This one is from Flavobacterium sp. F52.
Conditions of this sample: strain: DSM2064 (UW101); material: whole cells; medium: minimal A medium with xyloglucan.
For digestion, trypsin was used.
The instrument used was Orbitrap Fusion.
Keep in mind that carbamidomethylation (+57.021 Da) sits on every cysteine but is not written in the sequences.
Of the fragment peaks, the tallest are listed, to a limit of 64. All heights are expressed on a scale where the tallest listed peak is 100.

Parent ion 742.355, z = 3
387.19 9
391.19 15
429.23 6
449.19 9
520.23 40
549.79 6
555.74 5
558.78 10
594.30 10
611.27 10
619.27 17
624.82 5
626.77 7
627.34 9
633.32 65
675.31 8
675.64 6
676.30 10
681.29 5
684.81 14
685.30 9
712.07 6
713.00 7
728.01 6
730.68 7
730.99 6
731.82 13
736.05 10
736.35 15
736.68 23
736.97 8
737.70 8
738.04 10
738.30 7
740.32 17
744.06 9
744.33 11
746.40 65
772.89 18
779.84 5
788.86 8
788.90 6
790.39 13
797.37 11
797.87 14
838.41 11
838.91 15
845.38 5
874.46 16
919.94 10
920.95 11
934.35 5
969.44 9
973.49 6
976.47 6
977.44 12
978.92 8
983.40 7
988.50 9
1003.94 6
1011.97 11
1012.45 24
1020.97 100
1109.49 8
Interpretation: AISDYMKDNAQNQLLESER
Est. probability: 0.99
Chemical formula: C92H149N27O35S
Calculated mass: 2224.0430 Da
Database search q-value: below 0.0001
Measured neutral mass: 2224.043 Da
Assigned peaks:
387.19 9 b4
391.19 15 y3
429.23 6 ?
449.19 9 ?
520.23 40 y4
549.79 6 y9-H2O^2
555.74 5 ?
558.78 10 y9^2
594.30 10 y10^2
611.27 10 ?
619.27 17 b11^2
624.82 5 ?
626.77 7 ?
627.34 9 ?
633.32 65 y5
675.31 8 ?
675.64 6 ?
676.30 10 b12^2
681.29 5 b6
684.81 14 ?
685.30 9 ?
712.07 6 ?
713.00 7 ?
728.01 6 ?
730.68 7 ?
730.99 6 ?
731.82 13 b13-NH3^2
736.05 10 ?
736.35 15 parent-H2O^3
736.68 23 parent-NH3^3
736.97 8 ?
737.70 8 ?
738.04 10 ?
738.30 7 ?
740.32 17 b13^2
744.06 9 ?
744.33 11 ?
746.40 65 y6
772.89 18 y13^2
779.84 5 ?
788.86 8 ?
788.90 6 ?
790.39 13 ?
797.37 11 ?
797.87 14 ?
838.41 11 y14^2
838.91 15 y14^2+i
845.38 5 ?
874.46 16 y7
919.94 10 y15^2
920.95 11 ?
934.35 5 ?
969.44 9 ?
973.49 6 ?
976.47 6 ?
977.44 12 y16^2
978.92 8 ?
983.40 7 ?
988.50 9 y8
1003.94 6 ?
1011.97 11 y17-H2O^2
1012.45 24 y17-NH3^2
1020.97 100 y17^2
1109.49 8 b10